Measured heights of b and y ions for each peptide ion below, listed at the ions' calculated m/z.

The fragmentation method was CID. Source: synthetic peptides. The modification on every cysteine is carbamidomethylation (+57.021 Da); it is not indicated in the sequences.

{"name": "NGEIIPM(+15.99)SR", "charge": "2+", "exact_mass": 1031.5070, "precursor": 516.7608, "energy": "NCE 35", "ions": [
  {"mz": 172.0717, "intensity": 65, "label": "b2"},
  {"mz": 175.1190, "intensity": 45, "label": "y1"},
  {"mz": 253.6232, "intensity": 12, "label": "y4 2+"},
  {"mz": 262.1510, "intensity": 22, "label": "y2"},
  {"mz": 301.1143, "intensity": 327, "label": "b3"},
  {"mz": 310.1653, "intensity": 13, "label": "y5 2+"},
  {"mz": 409.1864, "intensity": 323, "label": "y3"},
  {"mz": 414.1983, "intensity": 399, "label": "b4"},
  {"mz": 431.2286, "intensity": 51, "label": "y7 2+"},
  {"mz": 459.7393, "intensity": 62, "label": "y8 2+"},
  {"mz": 506.2391, "intensity": 1000, "label": "y4"},
  {"mz": 527.2824, "intensity": 201, "label": "b5"},
  {"mz": 619.3232, "intensity": 637, "label": "y5"},
  {"mz": 624.3351, "intensity": 31, "label": "b6"},
  {"mz": 732.4073, "intensity": 535, "label": "y6"},
  {"mz": 771.3705, "intensity": 10, "label": "b7"},
  {"mz": 858.4026, "intensity": 14, "label": "b8"},
  {"mz": 861.4499, "intensity": 33, "label": "y7"},
  {"mz": 918.4713, "intensity": 6, "label": "y8"}
]}

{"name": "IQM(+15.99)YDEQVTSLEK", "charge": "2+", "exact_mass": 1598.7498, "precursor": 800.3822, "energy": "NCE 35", "ions": [
  {"mz": 242.1499, "intensity": 138, "label": "b2"},
  {"mz": 276.1554, "intensity": 52, "label": "y2"},
  {"mz": 338.6974, "intensity": 1, "label": "y6 2+"},
  {"mz": 389.1853, "intensity": 184, "label": "b3"},
  {"mz": 389.2395, "intensity": 184, "label": "y3"},
  {"mz": 467.2480, "intensity": 13, "label": "y8 2+"},
  {"mz": 476.2715, "intensity": 319, "label": "y4"},
  {"mz": 552.2487, "intensity": 61, "label": "b4"},
  {"mz": 577.3192, "intensity": 559, "label": "y5"},
  {"mz": 606.2932, "intensity": 9, "label": "y10 2+"},
  {"mz": 667.2756, "intensity": 135, "label": "b5"},
  {"mz": 676.3876, "intensity": 236, "label": "y6"},
  {"mz": 679.8109, "intensity": 365, "label": "y11 2+"},
  {"mz": 743.8401, "intensity": 305, "label": "y12 2+"},
  {"mz": 804.4462, "intensity": 69, "label": "y7"},
  {"mz": 924.3768, "intensity": 88, "label": "b7"},
  {"mz": 933.4888, "intensity": 284, "label": "y8"},
  {"mz": 1023.4452, "intensity": 254, "label": "b8"},
  {"mz": 1048.5157, "intensity": 425, "label": "y9"},
  {"mz": 1124.4928, "intensity": 135, "label": "b9"},
  {"mz": 1211.5249, "intensity": 669, "label": "b10"},
  {"mz": 1211.5790, "intensity": 669, "label": "y10"},
  {"mz": 1324.6089, "intensity": 49, "label": "b11"},
  {"mz": 1358.6144, "intensity": 1000, "label": "y11"},
  {"mz": 1453.6515, "intensity": 78, "label": "b12"},
  {"mz": 1486.6730, "intensity": 2, "label": "y12"}
]}

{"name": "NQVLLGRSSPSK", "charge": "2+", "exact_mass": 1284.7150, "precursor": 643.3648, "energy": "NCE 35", "ions": [
  {"mz": 234.1448, "intensity": 32, "label": "y2"},
  {"mz": 243.1088, "intensity": 368, "label": "b2"},
  {"mz": 331.1850, "intensity": 246, "label": "y6 2+"},
  {"mz": 331.1976, "intensity": 246, "label": "y3"},
  {"mz": 342.1772, "intensity": 517, "label": "b3"},
  {"mz": 359.6957, "intensity": 12, "label": "y7 2+"},
  {"mz": 391.2376, "intensity": 11, "label": "b7 2+"},
  {"mz": 416.2378, "intensity": 13, "label": "y8 2+"},
  {"mz": 418.2296, "intensity": 53, "label": "y4"},
  {"mz": 455.2613, "intensity": 191, "label": "b4"},
  {"mz": 472.7798, "intensity": 70, "label": "y9 2+"},
  {"mz": 478.2696, "intensity": 14, "label": "b9 2+"},
  {"mz": 505.2617, "intensity": 91, "label": "y5"},
  {"mz": 522.3140, "intensity": 227, "label": "y10 2+"},
  {"mz": 526.7960, "intensity": 21, "label": "b10 2+"},
  {"mz": 568.3453, "intensity": 105, "label": "b5"},
  {"mz": 570.3120, "intensity": 48, "label": "b11 2+"},
  {"mz": 586.3433, "intensity": 398, "label": "y11 2+"},
  {"mz": 625.3668, "intensity": 648, "label": "b6"},
  {"mz": 661.3628, "intensity": 61, "label": "y6"},
  {"mz": 718.3842, "intensity": 814, "label": "y7"},
  {"mz": 781.4679, "intensity": 122, "label": "b7"},
  {"mz": 831.4683, "intensity": 710, "label": "y8"},
  {"mz": 868.4999, "intensity": 86, "label": "b8"},
  {"mz": 944.5524, "intensity": 1000, "label": "y9"},
  {"mz": 955.5320, "intensity": 526, "label": "b9"},
  {"mz": 1043.6207, "intensity": 569, "label": "y10"},
  {"mz": 1052.5847, "intensity": 11, "label": "b10"},
  {"mz": 1139.6167, "intensity": 128, "label": "b11"},
  {"mz": 1171.6793, "intensity": 1, "label": "y11"}
]}

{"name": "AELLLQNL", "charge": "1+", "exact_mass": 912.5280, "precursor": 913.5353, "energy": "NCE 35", "ions": [
  {"mz": 314.1711, "intensity": 152, "label": "b3"},
  {"mz": 374.2034, "intensity": 234, "label": "y3"},
  {"mz": 427.2551, "intensity": 312, "label": "b4"},
  {"mz": 487.2875, "intensity": 318, "label": "y4"},
  {"mz": 540.3392, "intensity": 630, "label": "b5"},
  {"mz": 600.3715, "intensity": 171, "label": "y5"},
  {"mz": 668.3978, "intensity": 1000, "label": "b6"},
  {"mz": 713.4556, "intensity": 301, "label": "y6"},
  {"mz": 782.4407, "intensity": 718, "label": "b7"},
  {"mz": 842.4982, "intensity": 5, "label": "y7"}
]}

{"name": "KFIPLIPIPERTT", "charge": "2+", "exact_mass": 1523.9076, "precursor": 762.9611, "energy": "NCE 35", "ions": [
  {"mz": 221.1132, "intensity": 3, "label": "y2"},
  {"mz": 276.1707, "intensity": 41, "label": "b2"},
  {"mz": 377.2143, "intensity": 42, "label": "y3"},
  {"mz": 389.2547, "intensity": 409, "label": "b3"},
  {"mz": 405.2678, "intensity": 1, "label": "b7 2+"},
  {"mz": 407.2269, "intensity": 23, "label": "y7 2+"},
  {"mz": 463.7689, "intensity": 11, "label": "y8 2+"},
  {"mz": 486.3075, "intensity": 29, "label": "b4"},
  {"mz": 506.2569, "intensity": 13, "label": "y4"},
  {"mz": 510.3362, "intensity": 8, "label": "b9 2+"},
  {"mz": 520.3110, "intensity": 16, "label": "y9 2+"},
  {"mz": 568.8373, "intensity": 72, "label": "y10 2+"},
  {"mz": 599.3915, "intensity": 155, "label": "b5"},
  {"mz": 603.3097, "intensity": 249, "label": "y5"},
  {"mz": 625.3793, "intensity": 101, "label": "y11 2+"},
  {"mz": 652.9081, "intensity": 57, "label": "b11 2+"},
  {"mz": 703.4319, "intensity": 225, "label": "b12 2+"},
  {"mz": 712.4756, "intensity": 1000, "label": "b6"},
  {"mz": 716.3937, "intensity": 57, "label": "y6"}
]}

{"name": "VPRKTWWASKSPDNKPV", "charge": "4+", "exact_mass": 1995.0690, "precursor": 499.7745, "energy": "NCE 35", "ions": [
  {"mz": 172.1206, "intensity": 1, "label": "y3 2+"},
  {"mz": 177.1184, "intensity": 1, "label": "b3 2+"},
  {"mz": 197.1284, "intensity": 17, "label": "b2"},
  {"mz": 215.1390, "intensity": 239, "label": "y2"},
  {"mz": 229.1421, "intensity": 3, "label": "y4 2+"},
  {"mz": 241.1659, "intensity": 11, "label": "b4 2+"},
  {"mz": 256.8220, "intensity": 5, "label": "b6 3+"},
  {"mz": 291.6897, "intensity": 24, "label": "b5 2+"},
  {"mz": 318.8484, "intensity": 2, "label": "b7 3+"},
  {"mz": 335.1819, "intensity": 684, "label": "y6 2+"},
  {"mz": 343.2340, "intensity": 23, "label": "y3"},
  {"mz": 348.1891, "intensity": 10, "label": "y10 3+"},
  {"mz": 353.2296, "intensity": 28, "label": "b3"},
  {"mz": 378.6980, "intensity": 138, "label": "y7 2+"},
  {"mz": 384.7294, "intensity": 108, "label": "b6 2+"},
  {"mz": 410.2155, "intensity": 36, "label": "y11 3+"},
  {"mz": 414.2365, "intensity": 48, "label": "b10 3+"},
  {"mz": 442.7455, "intensity": 28, "label": "y8 2+"},
  {"mz": 443.2472, "intensity": 217, "label": "b11 3+"},
  {"mz": 457.2769, "intensity": 208, "label": "y4"},
  {"mz": 472.2420, "intensity": 46, "label": "y12 3+"},
  {"mz": 477.7690, "intensity": 152, "label": "b7 2+"},
  {"mz": 481.3245, "intensity": 222, "label": "b4"},
  {"mz": 486.2614, "intensity": 96, "label": "y9 2+"},
  {"mz": 513.2876, "intensity": 112, "label": "b8 2+"},
  {"mz": 513.9404, "intensity": 380, "label": "b13 3+"},
  {"mz": 521.7800, "intensity": 180, "label": "y10 2+"},
  {"mz": 548.6229, "intensity": 12, "label": "y14 3+"},
  {"mz": 551.9547, "intensity": 39, "label": "b14 3+"},
  {"mz": 556.8036, "intensity": 157, "label": "b9 2+"},
  {"mz": 572.3038, "intensity": 111, "label": "y5"},
  {"mz": 582.3722, "intensity": 40, "label": "b5"},
  {"mz": 594.6530, "intensity": 827, "label": "b15 3+"},
  {"mz": 600.6566, "intensity": 76, "label": "y15 3+"},
  {"mz": 614.8196, "intensity": 196, "label": "y11 2+"},
  {"mz": 620.8511, "intensity": 772, "label": "b10 2+"},
  {"mz": 627.0040, "intensity": 185, "label": "b16 3+"},
  {"mz": 633.0075, "intensity": 1000, "label": "y16 3+"},
  {"mz": 664.3671, "intensity": 314, "label": "b11 2+"},
  {"mz": 669.3566, "intensity": 294, "label": "y6"},
  {"mz": 707.8593, "intensity": 31, "label": "y12 2+"},
  {"mz": 712.8935, "intensity": 18, "label": "b12 2+"},
  {"mz": 756.3887, "intensity": 75, "label": "y7"},
  {"mz": 758.3832, "intensity": 33, "label": "y13 2+"},
  {"mz": 768.4515, "intensity": 66, "label": "b6"},
  {"mz": 770.4070, "intensity": 97, "label": "b13 2+"},
  {"mz": 822.4307, "intensity": 2, "label": "y14 2+"},
  {"mz": 827.4285, "intensity": 60, "label": "b14 2+"},
  {"mz": 884.4836, "intensity": 8, "label": "y8"},
  {"mz": 891.4759, "intensity": 37, "label": "b15 2+"},
  {"mz": 900.4812, "intensity": 3, "label": "y15 2+"},
  {"mz": 954.5308, "intensity": 27, "label": "b7"},
  {"mz": 971.5156, "intensity": 10, "label": "y9"},
  {"mz": 1025.5680, "intensity": 36, "label": "b8"},
  {"mz": 1042.5527, "intensity": 9, "label": "y10"},
  {"mz": 1112.6000, "intensity": 23, "label": "b9"},
  {"mz": 1228.6321, "intensity": 3, "label": "y11"},
  {"mz": 1240.6949, "intensity": 1, "label": "b10"}
]}

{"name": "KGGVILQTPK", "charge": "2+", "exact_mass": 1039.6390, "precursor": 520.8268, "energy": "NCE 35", "ions": [
  {"mz": 147.1128, "intensity": 5, "label": "y1"},
  {"mz": 186.1237, "intensity": 34, "label": "b2"},
  {"mz": 228.1525, "intensity": 13, "label": "b5 2+"},
  {"mz": 243.1452, "intensity": 13, "label": "b3"},
  {"mz": 244.1656, "intensity": 292, "label": "y2"},
  {"mz": 284.6945, "intensity": 9, "label": "b6 2+"},
  {"mz": 342.2136, "intensity": 115, "label": "b4"},
  {"mz": 345.2133, "intensity": 119, "label": "y3"},
  {"mz": 350.2236, "intensity": 6, "label": "y6 2+"},
  {"mz": 399.2476, "intensity": 37, "label": "b8 2+"},
  {"mz": 399.7578, "intensity": 37, "label": "y7 2+"},
  {"mz": 428.2686, "intensity": 26, "label": "y8 2+"},
  {"mz": 447.7740, "intensity": 27, "label": "b9 2+"},
  {"mz": 455.2976, "intensity": 188, "label": "b5"},
  {"mz": 473.2718, "intensity": 93, "label": "y4"},
  {"mz": 568.3817, "intensity": 153, "label": "b6"},
  {"mz": 586.3559, "intensity": 315, "label": "y5"},
  {"mz": 696.4403, "intensity": 90, "label": "b7"},
  {"mz": 699.4399, "intensity": 452, "label": "y6"},
  {"mz": 797.4880, "intensity": 335, "label": "b8"},
  {"mz": 798.5084, "intensity": 172, "label": "y7"},
  {"mz": 855.5298, "intensity": 181, "label": "y8"},
  {"mz": 894.5407, "intensity": 148, "label": "b9"},
  {"mz": 912.5513, "intensity": 1000, "label": "y9"}
]}

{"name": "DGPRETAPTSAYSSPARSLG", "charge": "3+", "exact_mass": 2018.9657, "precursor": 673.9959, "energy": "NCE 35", "ions": [
  {"mz": 189.1234, "intensity": 1, "label": "y2"},
  {"mz": 252.1505, "intensity": 14, "label": "y5 2+"},
  {"mz": 270.1085, "intensity": 42, "label": "b3"},
  {"mz": 276.1554, "intensity": 27, "label": "y3"},
  {"mz": 278.1297, "intensity": 8, "label": "b5 2+"},
  {"mz": 300.6768, "intensity": 36, "label": "y6 2+"},
  {"mz": 344.1928, "intensity": 33, "label": "y7 2+"},
  {"mz": 364.1721, "intensity": 19, "label": "b7 2+"},
  {"mz": 387.7089, "intensity": 39, "label": "y8 2+"},
  {"mz": 426.2096, "intensity": 39, "label": "b4"},
  {"mz": 432.2565, "intensity": 48, "label": "y4"},
  {"mz": 463.2223, "intensity": 67, "label": "b9 2+"},
  {"mz": 469.2405, "intensity": 96, "label": "y9 2+"},
  {"mz": 503.2936, "intensity": 68, "label": "y5"},
  {"mz": 506.7383, "intensity": 72, "label": "b10 2+"},
  {"mz": 542.2569, "intensity": 444, "label": "b11 2+"},
  {"mz": 548.2751, "intensity": 54, "label": "y11 2+"},
  {"mz": 555.2521, "intensity": 71, "label": "b5"},
  {"mz": 600.3464, "intensity": 550, "label": "y6"},
  {"mz": 623.7886, "intensity": 648, "label": "b12 2+"},
  {"mz": 647.3253, "intensity": 192, "label": "y13 2+"},
  {"mz": 656.2998, "intensity": 1000, "label": "b6"},
  {"mz": 687.3784, "intensity": 236, "label": "y7"},
  {"mz": 710.8206, "intensity": 371, "label": "b14 2+"},
  {"mz": 727.3369, "intensity": 127, "label": "b7"},
  {"mz": 733.3677, "intensity": 29, "label": "y15 2+"},
  {"mz": 759.3470, "intensity": 60, "label": "b15 2+"},
  {"mz": 774.4105, "intensity": 314, "label": "y8"},
  {"mz": 794.8655, "intensity": 68, "label": "b16 2+"},
  {"mz": 797.8890, "intensity": 8, "label": "y16 2+"},
  {"mz": 824.3897, "intensity": 43, "label": "b8"},
  {"mz": 872.9161, "intensity": 263, "label": "b17 2+"},
  {"mz": 916.4321, "intensity": 584, "label": "b18 2+"},
  {"mz": 924.4659, "intensity": 81, "label": "y18 2+"},
  {"mz": 925.4374, "intensity": 149, "label": "b9"},
  {"mz": 937.4738, "intensity": 139, "label": "y9"},
  {"mz": 1008.5109, "intensity": 20, "label": "y10"},
  {"mz": 1012.4694, "intensity": 25, "label": "b10"},
  {"mz": 1083.5065, "intensity": 97, "label": "b11"},
  {"mz": 1095.5430, "intensity": 8, "label": "y11"},
  {"mz": 1196.5906, "intensity": 2, "label": "y12"},
  {"mz": 1246.5698, "intensity": 9, "label": "b12"},
  {"mz": 1293.6433, "intensity": 2, "label": "y13"},
  {"mz": 1333.6019, "intensity": 4, "label": "b13"},
  {"mz": 1420.6339, "intensity": 9, "label": "b14"}
]}

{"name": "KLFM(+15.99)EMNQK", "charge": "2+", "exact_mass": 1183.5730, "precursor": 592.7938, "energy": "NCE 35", "ions": [
  {"mz": 242.1863, "intensity": 127, "label": "b2"},
  {"mz": 275.1714, "intensity": 19, "label": "y2"},
  {"mz": 325.1523, "intensity": 4, "label": "y5 2+"},
  {"mz": 333.1700, "intensity": 1, "label": "b5 2+"},
  {"mz": 389.2143, "intensity": 172, "label": "y3"},
  {"mz": 389.2547, "intensity": 172, "label": "b3"},
  {"mz": 398.6700, "intensity": 22, "label": "y6 2+"},
  {"mz": 398.6902, "intensity": 22, "label": "b6 2+"},
  {"mz": 455.7117, "intensity": 25, "label": "b7 2+"},
  {"mz": 472.2042, "intensity": 104, "label": "y7 2+"},
  {"mz": 520.2548, "intensity": 180, "label": "y4"},
  {"mz": 528.7463, "intensity": 85, "label": "y8 2+"},
  {"mz": 536.2901, "intensity": 229, "label": "b4"},
  {"mz": 649.2974, "intensity": 148, "label": "y5"},
  {"mz": 665.3327, "intensity": 239, "label": "b5"},
  {"mz": 796.3328, "intensity": 415, "label": "y6"},
  {"mz": 796.3732, "intensity": 415, "label": "b6"},
  {"mz": 910.4161, "intensity": 76, "label": "b7"},
  {"mz": 943.4012, "intensity": 1000, "label": "y7"},
  {"mz": 1038.4747, "intensity": 140, "label": "b8"},
  {"mz": 1056.4852, "intensity": 591, "label": "y8"}
]}

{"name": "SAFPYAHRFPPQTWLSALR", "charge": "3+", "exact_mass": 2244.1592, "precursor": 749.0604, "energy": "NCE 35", "ions": [
  {"mz": 280.1818, "intensity": 5, "label": "y5 2+"},
  {"mz": 288.2030, "intensity": 32, "label": "y2"},
  {"mz": 306.1448, "intensity": 22, "label": "b3"},
  {"mz": 359.2401, "intensity": 10, "label": "y3"},
  {"mz": 387.6821, "intensity": 35, "label": "b7 2+"},
  {"mz": 403.1976, "intensity": 5, "label": "b4"},
  {"mz": 446.2722, "intensity": 42, "label": "y4"},
  {"mz": 465.7327, "intensity": 15, "label": "b8 2+"},
  {"mz": 536.3009, "intensity": 35, "label": "y9 2+"},
  {"mz": 539.2668, "intensity": 69, "label": "b9 2+"},
  {"mz": 559.3562, "intensity": 87, "label": "y5"},
  {"mz": 566.2609, "intensity": 19, "label": "b5"},
  {"mz": 584.8273, "intensity": 371, "label": "y10 2+"},
  {"mz": 636.3196, "intensity": 53, "label": "b11 2+"},
  {"mz": 637.2980, "intensity": 28, "label": "b6"},
  {"mz": 658.3615, "intensity": 110, "label": "y11 2+"},
  {"mz": 700.3489, "intensity": 125, "label": "b12 2+"},
  {"mz": 736.4120, "intensity": 61, "label": "y12 2+"},
  {"mz": 745.4355, "intensity": 1, "label": "y6"},
  {"mz": 774.3569, "intensity": 29, "label": "b7"},
  {"mz": 804.9415, "intensity": 271, "label": "y13 2+"},
  {"mz": 840.4601, "intensity": 223, "label": "y14 2+"},
  {"mz": 843.9124, "intensity": 38, "label": "b14 2+"},
  {"mz": 846.4832, "intensity": 78, "label": "y7"},
  {"mz": 900.4545, "intensity": 47, "label": "b15 2+"},
  {"mz": 921.9918, "intensity": 152, "label": "y15 2+"},
  {"mz": 930.4581, "intensity": 37, "label": "b8"},
  {"mz": 970.5181, "intensity": 1000, "label": "y16 2+"},
  {"mz": 974.5418, "intensity": 44, "label": "y8"},
  {"mz": 1036.0310, "intensity": 41, "label": "b18 2+"},
  {"mz": 1044.0524, "intensity": 32, "label": "y17 2+"},
  {"mz": 1071.5946, "intensity": 70, "label": "y9"},
  {"mz": 1077.5265, "intensity": 86, "label": "b9"},
  {"mz": 1079.5709, "intensity": 17, "label": "y18 2+"},
  {"mz": 1168.6473, "intensity": 37, "label": "y10"},
  {"mz": 1174.5792, "intensity": 2, "label": "b10"},
  {"mz": 1271.6320, "intensity": 7, "label": "b11"},
  {"mz": 1315.7157, "intensity": 15, "label": "y11"},
  {"mz": 1500.7383, "intensity": 2, "label": "b13"},
  {"mz": 1686.8176, "intensity": 1, "label": "b14"},
  {"mz": 1799.9016, "intensity": 1, "label": "b15"}
]}

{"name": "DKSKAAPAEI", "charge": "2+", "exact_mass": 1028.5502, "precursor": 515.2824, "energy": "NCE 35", "ions": [
  {"mz": 244.1292, "intensity": 86, "label": "b2"},
  {"mz": 261.1445, "intensity": 32, "label": "y2"},
  {"mz": 301.1689, "intensity": 11, "label": "b6 2+"},
  {"mz": 331.1612, "intensity": 30, "label": "b3"},
  {"mz": 332.1816, "intensity": 15, "label": "y3"},
  {"mz": 349.6952, "intensity": 14, "label": "b7 2+"},
  {"mz": 385.2138, "intensity": 59, "label": "b8 2+"},
  {"mz": 393.7214, "intensity": 22, "label": "y8 2+"},
  {"mz": 429.2344, "intensity": 383, "label": "y4"},
  {"mz": 449.7351, "intensity": 1000, "label": "b9 2+"},
  {"mz": 457.7689, "intensity": 616, "label": "y9 2+"},
  {"mz": 459.2562, "intensity": 310, "label": "b4"},
  {"mz": 500.2715, "intensity": 180, "label": "y5"},
  {"mz": 530.2933, "intensity": 52, "label": "b5"},
  {"mz": 571.3086, "intensity": 29, "label": "y6"},
  {"mz": 601.3304, "intensity": 390, "label": "b6"},
  {"mz": 698.3832, "intensity": 72, "label": "b7"},
  {"mz": 699.4036, "intensity": 71, "label": "y7"},
  {"mz": 769.4203, "intensity": 225, "label": "b8"},
  {"mz": 786.4356, "intensity": 373, "label": "y8"},
  {"mz": 898.4629, "intensity": 197, "label": "b9"},
  {"mz": 914.5306, "intensity": 2, "label": "y9"}
]}